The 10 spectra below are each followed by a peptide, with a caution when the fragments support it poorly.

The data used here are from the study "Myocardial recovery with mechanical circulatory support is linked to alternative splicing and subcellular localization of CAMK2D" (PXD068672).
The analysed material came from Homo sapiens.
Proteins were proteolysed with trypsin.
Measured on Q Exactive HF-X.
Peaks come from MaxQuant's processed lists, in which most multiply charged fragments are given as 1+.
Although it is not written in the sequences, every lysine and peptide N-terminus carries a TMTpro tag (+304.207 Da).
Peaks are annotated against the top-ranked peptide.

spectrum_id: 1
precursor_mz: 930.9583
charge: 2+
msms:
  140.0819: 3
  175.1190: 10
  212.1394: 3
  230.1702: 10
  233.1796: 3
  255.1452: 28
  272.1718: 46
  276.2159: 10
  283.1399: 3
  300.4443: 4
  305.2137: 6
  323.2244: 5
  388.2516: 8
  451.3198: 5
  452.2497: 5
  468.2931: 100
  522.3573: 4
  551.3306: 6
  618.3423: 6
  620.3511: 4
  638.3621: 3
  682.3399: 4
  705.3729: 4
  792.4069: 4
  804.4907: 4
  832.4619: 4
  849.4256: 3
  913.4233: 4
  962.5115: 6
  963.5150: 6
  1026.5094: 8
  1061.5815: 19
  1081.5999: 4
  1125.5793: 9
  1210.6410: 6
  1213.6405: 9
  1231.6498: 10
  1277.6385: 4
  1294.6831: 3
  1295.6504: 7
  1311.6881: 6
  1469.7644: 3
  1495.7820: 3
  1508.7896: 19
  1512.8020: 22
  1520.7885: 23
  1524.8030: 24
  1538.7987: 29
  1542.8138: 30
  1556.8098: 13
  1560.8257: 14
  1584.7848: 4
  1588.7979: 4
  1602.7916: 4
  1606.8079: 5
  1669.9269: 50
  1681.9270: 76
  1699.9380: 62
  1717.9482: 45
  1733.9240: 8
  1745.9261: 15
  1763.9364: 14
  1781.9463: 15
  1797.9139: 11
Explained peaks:
175.1190  y1 +R
272.1718  y2 +P
468.2931  y4 +PV
452.2497  b1 +M(+15.99)
682.3399  b3 +TE
913.4233  b6 +SSG
1026.5094  b7 +L
1125.5793  b8 +V
255.1452  y2-NH3
551.3306  y5-H3PO4
638.3621  y6-H3PO4
1081.5999  y11-H3PO4
1210.6410  y12-H3PO4
1311.6881  y13-H3PO4
618.3423  b3-CH4SO
705.3729  b4-CH4SO
792.4069  b5-CH4SO
849.4256  b6-CH4SO
962.5115  b7-CH4SO
1061.5815  b8-CH4SO
1295.6504  b10-H3PO4
305.2137  intact tag
963.5150  b7-CH4SO isotope
Sequence: M(+15.99)TESSGLVST(+79.97)PVPR, 95%
Modified residues: oxidation on M1 and phosphorylation on T10 | Precursor mass error: -0.2 ppm | Protein: PGC-1 and ERR-induced regulator in muscle protein 1 (PERM1, Q5SV97)

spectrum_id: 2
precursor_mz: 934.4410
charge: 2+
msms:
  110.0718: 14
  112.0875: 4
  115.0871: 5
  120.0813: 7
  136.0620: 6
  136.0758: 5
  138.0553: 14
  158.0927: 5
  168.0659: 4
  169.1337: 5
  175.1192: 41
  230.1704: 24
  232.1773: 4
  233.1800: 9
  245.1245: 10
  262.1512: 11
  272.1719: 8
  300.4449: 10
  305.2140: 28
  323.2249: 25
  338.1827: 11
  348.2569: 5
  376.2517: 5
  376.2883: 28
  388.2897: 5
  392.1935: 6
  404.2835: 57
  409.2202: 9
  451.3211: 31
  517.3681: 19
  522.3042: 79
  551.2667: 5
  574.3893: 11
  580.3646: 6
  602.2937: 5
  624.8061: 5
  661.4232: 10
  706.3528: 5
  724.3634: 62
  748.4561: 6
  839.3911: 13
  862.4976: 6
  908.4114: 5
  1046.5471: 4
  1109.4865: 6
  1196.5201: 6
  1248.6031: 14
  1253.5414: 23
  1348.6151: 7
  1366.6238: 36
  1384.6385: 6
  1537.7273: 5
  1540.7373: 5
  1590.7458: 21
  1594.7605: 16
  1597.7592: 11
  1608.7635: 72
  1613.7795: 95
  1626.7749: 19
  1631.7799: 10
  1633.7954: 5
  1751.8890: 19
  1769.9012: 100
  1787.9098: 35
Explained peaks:
175.1192  y1 +R
262.1512  y2 +S
409.2202  y3 +F
522.3042  y4 +L
724.3634  y6 +SD
839.3911  y7 +D
404.2835  b1 +V
517.3681  b2 +L
574.3893  b3 +G
661.4232  b4 +S
748.4561  b5 +S
862.4976  b6 +N
158.0927  y1-NH3
245.1245  y2-NH3
392.1935  y3-NH3
706.3528  y6-H2O
908.4114  y8-H3PO4
1109.4865  y10-H3PO4
1196.5201  y11-H3PO4
1253.5414  y12-H3PO4
1366.6238  y13-H3PO4
1046.5471  b8-H3PO4
1248.6031  b10-H3PO4
376.2883  a1
112.0875  imm. R-NH3
120.0813  imm. F
305.2140  intact tag
Sequence: VLGSSNS(+79.97)DSDLFSR, 99%
Modified residues: phosphorylation on S7 | Precursor mass error: -0.6 ppm | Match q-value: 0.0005 | Protein: Tau-tubulin kinase 2 (TTBK2, Q6IQ55)

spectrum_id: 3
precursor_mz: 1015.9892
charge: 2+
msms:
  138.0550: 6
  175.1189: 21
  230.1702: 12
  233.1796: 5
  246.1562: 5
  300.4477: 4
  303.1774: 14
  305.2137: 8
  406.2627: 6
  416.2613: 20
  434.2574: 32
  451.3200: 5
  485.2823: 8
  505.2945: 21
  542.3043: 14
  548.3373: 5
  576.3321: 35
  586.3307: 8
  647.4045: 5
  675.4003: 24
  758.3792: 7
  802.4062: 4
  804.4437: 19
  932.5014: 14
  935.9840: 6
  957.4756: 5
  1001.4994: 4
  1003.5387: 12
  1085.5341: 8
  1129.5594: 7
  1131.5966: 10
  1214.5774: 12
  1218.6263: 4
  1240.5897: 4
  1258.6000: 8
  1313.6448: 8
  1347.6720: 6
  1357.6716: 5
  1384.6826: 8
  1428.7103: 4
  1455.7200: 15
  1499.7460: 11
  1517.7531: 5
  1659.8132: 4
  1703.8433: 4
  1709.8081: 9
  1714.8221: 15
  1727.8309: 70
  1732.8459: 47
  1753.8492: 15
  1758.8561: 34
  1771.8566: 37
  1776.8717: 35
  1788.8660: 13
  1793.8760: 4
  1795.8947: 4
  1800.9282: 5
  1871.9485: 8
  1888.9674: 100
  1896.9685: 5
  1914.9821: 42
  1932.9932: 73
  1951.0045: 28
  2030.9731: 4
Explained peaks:
175.1189  y1 +R
246.1562  y2 +A
303.1774  y3 +G
416.2613  y4 +L
434.2574  b1 +E
505.2945  b2 +A
576.3321  b3 +A
675.4003  b4 +V
804.4437  b5 +E
932.5014  b6 +Q
1003.5387  b7 +A
1131.5966  b8 +Q
1218.6263  b9 +S
1347.6720  b10 +E
485.2823  y5-H3PO4
586.3307  y6-H3PO4
802.4062  y8-H3PO4
1001.4994  y10-H3PO4
1129.5594  y11-H3PO4
1258.6000  y12-H3PO4
1357.6716  y13-H3PO4
1428.7103  y14-H3PO4
1499.7460  y15-H3PO4
1517.7531  b12-H3PO4
406.2627  a1
548.3373  a3
647.4045  a4
2030.9731  precursor
305.2137  intact tag
Sequence: EAAVEQAQSETS(+79.97)LGAR, 95%
Modified residues: phosphorylation on S12 | Precursor mass error: -0.2 ppm | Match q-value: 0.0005 | Protein: Isoform C of DnaJ homolog subfamily B member 6 (DNAJB6, O75190-3)

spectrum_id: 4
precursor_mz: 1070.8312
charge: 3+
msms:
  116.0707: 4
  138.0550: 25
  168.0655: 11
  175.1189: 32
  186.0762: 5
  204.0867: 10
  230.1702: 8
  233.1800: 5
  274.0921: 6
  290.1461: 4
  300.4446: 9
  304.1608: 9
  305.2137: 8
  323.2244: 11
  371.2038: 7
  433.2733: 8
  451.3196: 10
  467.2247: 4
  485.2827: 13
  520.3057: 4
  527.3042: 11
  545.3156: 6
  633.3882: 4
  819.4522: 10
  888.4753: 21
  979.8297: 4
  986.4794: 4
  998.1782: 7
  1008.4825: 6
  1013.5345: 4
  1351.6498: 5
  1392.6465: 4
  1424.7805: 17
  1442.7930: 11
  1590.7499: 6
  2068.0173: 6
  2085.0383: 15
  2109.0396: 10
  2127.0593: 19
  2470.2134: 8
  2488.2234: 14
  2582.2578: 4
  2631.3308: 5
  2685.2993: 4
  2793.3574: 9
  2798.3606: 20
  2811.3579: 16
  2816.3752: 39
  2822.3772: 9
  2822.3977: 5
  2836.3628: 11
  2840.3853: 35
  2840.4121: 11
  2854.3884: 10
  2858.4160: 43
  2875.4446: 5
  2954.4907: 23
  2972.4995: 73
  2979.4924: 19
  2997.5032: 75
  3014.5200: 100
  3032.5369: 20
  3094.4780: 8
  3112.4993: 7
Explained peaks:
175.1189  y1 +R
290.1461  y2 +D
545.3156  y4 +VR
1008.4825  y8
1392.6465  y12
433.2733  b1 +Q
520.3057  b2 +S
633.3882  b3 +L
819.4522  b5 +GE
527.3042  y4-H2O
2127.0593  y19-H3PO4
888.4753  b6-H3PO4
1442.7930  b11-H3PO4
305.2137  intact tag
Sequence: QSLGES(+79.97)PRTLSPT(+79.97)PSAEGYQDVRDR, 40%; else QSLGES(+79.97)PRTLS(+79.97)PTPSAEGYQDVRDR, 35%

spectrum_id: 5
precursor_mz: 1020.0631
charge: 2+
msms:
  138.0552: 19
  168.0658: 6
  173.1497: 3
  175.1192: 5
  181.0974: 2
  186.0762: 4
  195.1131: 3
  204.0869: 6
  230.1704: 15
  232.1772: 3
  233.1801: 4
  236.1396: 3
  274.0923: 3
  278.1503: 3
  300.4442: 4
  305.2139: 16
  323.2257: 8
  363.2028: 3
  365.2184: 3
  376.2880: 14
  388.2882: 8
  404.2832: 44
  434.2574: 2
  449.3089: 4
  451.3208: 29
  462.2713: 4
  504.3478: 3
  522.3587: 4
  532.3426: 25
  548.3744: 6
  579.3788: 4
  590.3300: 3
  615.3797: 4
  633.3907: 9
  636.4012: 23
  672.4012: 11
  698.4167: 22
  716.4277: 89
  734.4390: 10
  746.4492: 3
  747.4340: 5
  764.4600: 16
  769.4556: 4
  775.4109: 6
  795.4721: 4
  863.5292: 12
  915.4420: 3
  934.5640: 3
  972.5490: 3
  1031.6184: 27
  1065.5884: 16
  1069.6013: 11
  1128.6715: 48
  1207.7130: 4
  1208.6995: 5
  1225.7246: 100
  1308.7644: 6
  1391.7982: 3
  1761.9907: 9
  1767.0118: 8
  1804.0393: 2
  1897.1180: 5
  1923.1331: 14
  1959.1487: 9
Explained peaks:
451.3208  y1 +K
579.3788  y2 +Q
636.4012  y3 +G
764.4600  y4 +Q
863.5292  y5 +V
934.5640  y6 +A
1031.6184  y7 +P
1128.6715  y8 +P
1225.7246  y9 +P
404.2832  b1 +V
532.3426  b2 +Q
633.3907  b3 +T
746.4492  y4-H2O
747.4340  y4-NH3
1208.6995  y9-NH3
1308.7644  y10-H3PO4
615.3797  b3-H2O
716.4277  b4-H3PO4
376.2880  a1
504.3478  a2
195.1131  int. PP
363.2028  int. PPPA
365.2184  int. PPAV
462.2713  int. PPPAV
590.3300  int. PPPAVQ
305.2139  intact tag
Sequence: VQTT(+79.97)PPPAVQGQK, 99%
Modified residues: phosphorylation on T4 | Precursor mass error: +0.3 ppm | Protein: AP2-associated protein kinase 1 (AAK1, Q2M2I8)

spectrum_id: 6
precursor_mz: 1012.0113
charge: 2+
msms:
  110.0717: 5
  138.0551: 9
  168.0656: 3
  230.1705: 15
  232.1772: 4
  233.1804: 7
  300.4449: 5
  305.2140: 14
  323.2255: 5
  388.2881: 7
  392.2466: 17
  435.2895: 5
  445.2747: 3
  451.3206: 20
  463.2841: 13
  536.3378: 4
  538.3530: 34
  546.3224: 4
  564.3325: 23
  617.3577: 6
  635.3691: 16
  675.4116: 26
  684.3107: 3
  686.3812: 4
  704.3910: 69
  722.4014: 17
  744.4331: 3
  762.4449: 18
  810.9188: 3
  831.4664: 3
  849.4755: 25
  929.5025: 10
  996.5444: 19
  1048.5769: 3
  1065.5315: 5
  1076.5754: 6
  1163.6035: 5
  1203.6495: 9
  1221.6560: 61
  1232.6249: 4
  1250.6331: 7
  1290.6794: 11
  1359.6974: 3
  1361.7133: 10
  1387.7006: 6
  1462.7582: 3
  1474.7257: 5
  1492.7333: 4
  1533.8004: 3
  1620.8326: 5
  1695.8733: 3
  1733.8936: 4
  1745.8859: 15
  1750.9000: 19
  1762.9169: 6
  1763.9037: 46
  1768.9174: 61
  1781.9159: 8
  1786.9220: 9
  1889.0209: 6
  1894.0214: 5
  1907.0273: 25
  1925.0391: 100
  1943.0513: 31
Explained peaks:
451.3206  y1 +K
538.3530  y2 +S
675.4116  y3 +H
762.4449  y4 +S
849.4755  y5 +S
996.5444  y6 +F
1221.6560  y8 +PQ
392.2466  b1 +S
463.2841  b2 +A
564.3325  b3 +T
635.3691  b4 +A
744.4331  y4-H2O
831.4664  y5-H2O
1203.6495  y8-H2O
1290.6794  y9-H3PO4
1361.7133  y10-H3PO4
1462.7582  y11-H3PO4
1533.8004  y12-H3PO4
445.2747  b2-H2O
546.3224  b3-H2O
617.3577  b4-H2O
704.3910  b5-H3PO4
929.5025  b7-H3PO4
1076.5754  b8-H3PO4
1163.6035  b9-H3PO4
1250.6331  b10-H3PO4
1387.7006  b11-H3PO4
1474.7257  b12-H3PO4
435.2895  a2
536.3378  a3
684.3107  int. PQFSSH
110.0717  imm. H
305.2140  intact tag
Sequence: SATAS(+79.97)PQFSSHSK, 99%
Modified residues: phosphorylation on S5 | Precursor mass error: +0.6 ppm | Protein: Sorbin and SH3 domain-containing protein 1 (SORBS1, Q9BX66)

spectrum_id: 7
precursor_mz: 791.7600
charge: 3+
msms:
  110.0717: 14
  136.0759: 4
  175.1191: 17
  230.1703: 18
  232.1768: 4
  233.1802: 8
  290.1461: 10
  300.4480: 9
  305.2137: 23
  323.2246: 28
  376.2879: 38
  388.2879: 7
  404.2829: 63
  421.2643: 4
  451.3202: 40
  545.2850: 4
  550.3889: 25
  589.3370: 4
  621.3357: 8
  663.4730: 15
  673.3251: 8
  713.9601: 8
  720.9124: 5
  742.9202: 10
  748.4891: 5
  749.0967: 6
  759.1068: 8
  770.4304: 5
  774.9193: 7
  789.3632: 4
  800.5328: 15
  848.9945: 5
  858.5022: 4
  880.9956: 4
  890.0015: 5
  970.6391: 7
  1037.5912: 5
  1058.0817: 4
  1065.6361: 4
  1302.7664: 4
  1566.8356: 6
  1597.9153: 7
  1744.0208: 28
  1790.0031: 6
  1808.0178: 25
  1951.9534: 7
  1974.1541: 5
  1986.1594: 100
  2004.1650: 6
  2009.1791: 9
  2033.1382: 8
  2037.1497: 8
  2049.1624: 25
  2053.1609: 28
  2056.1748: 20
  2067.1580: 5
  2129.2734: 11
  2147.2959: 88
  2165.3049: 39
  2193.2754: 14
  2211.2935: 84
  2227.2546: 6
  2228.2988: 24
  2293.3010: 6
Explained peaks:
451.3202  y1 +K
550.3889  y2 +V
663.4730  y3 +L
800.5328  y4 +H
970.6391  y6 +GL
404.2829  b1 +V
376.2879  a1
759.1068  precursor-H3PO4^3
770.4304  precursor-CH4SO^3
110.0717  imm. H
305.2137  intact tag
Sequence: VPTM(+15.99)RPSM(+15.99)S(+79.97)GLHLVK, 45%; else VPTM(+15.99)RPS(+79.97)M(+15.99)SGLHLVK, 25%; else VPT(+79.97)M(+15.99)RPSM(+15.99)SGLHLVK, 20%
Protein: Acetyl-CoA carboxylase 2 (ACACB, O00763)

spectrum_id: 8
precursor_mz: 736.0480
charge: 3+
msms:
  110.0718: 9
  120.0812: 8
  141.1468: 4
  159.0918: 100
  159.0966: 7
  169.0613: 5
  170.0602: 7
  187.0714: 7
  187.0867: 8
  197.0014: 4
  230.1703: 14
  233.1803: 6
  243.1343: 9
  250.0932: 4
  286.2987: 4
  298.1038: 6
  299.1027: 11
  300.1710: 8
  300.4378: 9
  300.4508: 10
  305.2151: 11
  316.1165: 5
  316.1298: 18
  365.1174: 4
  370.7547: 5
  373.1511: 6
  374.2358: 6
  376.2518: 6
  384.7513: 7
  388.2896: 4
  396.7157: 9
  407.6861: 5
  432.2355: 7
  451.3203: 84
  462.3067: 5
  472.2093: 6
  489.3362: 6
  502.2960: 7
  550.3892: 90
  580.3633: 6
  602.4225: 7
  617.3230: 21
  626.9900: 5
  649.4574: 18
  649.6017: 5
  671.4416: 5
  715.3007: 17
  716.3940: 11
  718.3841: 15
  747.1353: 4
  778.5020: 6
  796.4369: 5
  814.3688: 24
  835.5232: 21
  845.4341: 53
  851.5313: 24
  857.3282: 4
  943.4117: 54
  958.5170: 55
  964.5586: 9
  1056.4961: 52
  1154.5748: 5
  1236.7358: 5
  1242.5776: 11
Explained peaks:
451.3203  y1 +K
550.3892  y2 +V
649.4574  y3 +V
778.5020  y4 +E
835.5232  y5 +G
964.5586  y6 +E
472.2093  b1 +S(+79.97)
715.3007  b3 +QD
814.3688  b4 +V
943.4117  b5 +E
1056.4961  b6 +L
1242.5776  b7 +W
502.2960  b2-H3PO4
617.3230  b3-H3PO4
716.3940  b4-H3PO4
845.4341  b5-H3PO4
958.5170  b6-H3PO4
169.0613  int. EG-H2O
187.0714  int. EG
243.1343  int. EL
298.1038  int. EGE-H2O
300.1710  int. LW
316.1165  int. EGE
316.1298  int. WE
373.1511  int. WEG
159.0918  imm. W
305.2151  intact tag
Sequence: S(+79.97)QDVELWEGEVVK, 99%
Modified residues: phosphorylation on S1 | Precursor mass error: +0.3 ppm | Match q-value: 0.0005 | Protein: LIM domain and actin-binding protein 1 (LIMA1, Q9UHB6)

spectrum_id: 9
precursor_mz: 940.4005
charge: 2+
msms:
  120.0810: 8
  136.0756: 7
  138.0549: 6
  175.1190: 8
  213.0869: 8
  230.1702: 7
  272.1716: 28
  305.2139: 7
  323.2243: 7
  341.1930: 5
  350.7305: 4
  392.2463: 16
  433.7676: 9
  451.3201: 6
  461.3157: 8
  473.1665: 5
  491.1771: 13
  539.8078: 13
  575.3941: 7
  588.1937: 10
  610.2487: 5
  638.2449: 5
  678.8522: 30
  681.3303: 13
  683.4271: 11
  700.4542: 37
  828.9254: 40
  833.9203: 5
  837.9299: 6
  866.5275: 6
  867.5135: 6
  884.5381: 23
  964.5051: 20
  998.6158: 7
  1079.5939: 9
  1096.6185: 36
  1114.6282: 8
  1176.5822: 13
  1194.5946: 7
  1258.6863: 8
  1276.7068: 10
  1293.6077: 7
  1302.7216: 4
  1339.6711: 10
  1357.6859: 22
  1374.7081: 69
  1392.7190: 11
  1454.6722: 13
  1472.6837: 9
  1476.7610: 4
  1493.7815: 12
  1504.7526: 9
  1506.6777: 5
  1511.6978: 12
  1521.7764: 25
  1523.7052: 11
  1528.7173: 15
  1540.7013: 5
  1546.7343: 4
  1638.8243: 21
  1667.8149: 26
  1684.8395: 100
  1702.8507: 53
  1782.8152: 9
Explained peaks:
175.1190  y1 +R
272.1716  y2 +P
392.2463  b1 +S
341.1930  y3-H3PO4
681.3303  y6-H3PO4
120.0810  imm. F
305.2139  intact tag
Sequence: SPFNS(+79.97)PSPQDS(+79.97)PR, 65%; else SPFNSPS(+79.97)PQDS(+79.97)PR, 25%
Protein: Nuclear factor 1 C-type (NFIC, P08651)

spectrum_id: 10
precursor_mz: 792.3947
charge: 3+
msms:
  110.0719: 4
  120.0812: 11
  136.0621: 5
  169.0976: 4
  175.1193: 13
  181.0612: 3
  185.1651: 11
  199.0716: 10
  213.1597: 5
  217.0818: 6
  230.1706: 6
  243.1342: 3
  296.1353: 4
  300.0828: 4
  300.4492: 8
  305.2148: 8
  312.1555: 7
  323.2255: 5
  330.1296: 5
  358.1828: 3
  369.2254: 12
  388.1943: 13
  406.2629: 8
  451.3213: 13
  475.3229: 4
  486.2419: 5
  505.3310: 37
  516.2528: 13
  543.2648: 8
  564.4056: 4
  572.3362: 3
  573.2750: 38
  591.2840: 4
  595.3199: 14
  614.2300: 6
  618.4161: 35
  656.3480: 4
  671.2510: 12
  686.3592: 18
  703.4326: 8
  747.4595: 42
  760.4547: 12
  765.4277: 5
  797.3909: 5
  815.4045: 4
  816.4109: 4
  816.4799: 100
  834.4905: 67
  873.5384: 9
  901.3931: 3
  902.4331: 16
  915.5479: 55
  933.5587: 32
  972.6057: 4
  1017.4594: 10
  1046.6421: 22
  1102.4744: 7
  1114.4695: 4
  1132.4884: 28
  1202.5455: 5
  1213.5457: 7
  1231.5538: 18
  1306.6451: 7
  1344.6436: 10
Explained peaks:
175.1193  y1 +R
614.2300  y6
671.2510  y7 +G
406.2629  b1 +T
505.3310  b2 +V
618.4161  b3 +L
747.4595  b4 +E
834.4905  b5 +S
933.5587  b6 +V
1046.6421  b7 +L
388.1943  y4-H3PO4
516.2528  y6-H3PO4
573.2750  y7-H3PO4
686.3592  y8-H3PO4
815.4045  y9-H3PO4
902.4331  y10-H3PO4
1017.4594  y11-H3PO4
1132.4884  y12-H3PO4
1231.5538  y13-H3PO4
1344.6436  y14-H3PO4
816.4799  b5-H2O
915.5479  b6-H2O
185.1651  int. VL-CO
199.0716  int. ES-H2O
213.1597  int. VL
217.0818  int. ES
243.1342  int. LE
330.1296  int. VDD
305.2148  intact tag
Sequence: TVLESVLVDDSELGGAGSS(+79.97)R, 55%; else TVLESVLVDDSELGGAGS(+79.97)SR, 45%
Protein: Prostaglandin D2 receptor 2 (PTGDR2, Q9Y5Y4)